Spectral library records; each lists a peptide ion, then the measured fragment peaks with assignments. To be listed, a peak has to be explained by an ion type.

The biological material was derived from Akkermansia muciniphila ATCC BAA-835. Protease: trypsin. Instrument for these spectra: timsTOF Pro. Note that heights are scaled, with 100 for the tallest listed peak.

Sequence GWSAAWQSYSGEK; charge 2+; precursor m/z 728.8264
216.11 14 a2+
244.11 35 b2+
274.12 3 int(WS)
313.13 29 b3-H2O+
331.14 19 b3+
384.17 41 b4-H2O+
402.18 22 b4+
420.20 16 y4+
445.22 24 a5+
455.20 18 b5-H2O+
473.21 39 b5+
583.27 23 y5+
598.27 20 y11-H2O++
607.27 10 y11++
631.30 19 a6+
641.28 4 b6-H2O+
659.29 29 b6+
670.30 80 y6+
770.33 3 b7-NH3+
787.35 9 b7+
798.36 67 y7+
874.38 6 b8+
984.44 92 y8+
1055.47 19 y9+
1126.51 15 y10+
1213.54 23 y11+
1399.63 15 y12+
1456.65 100 parent+
Reliability: secure, 99%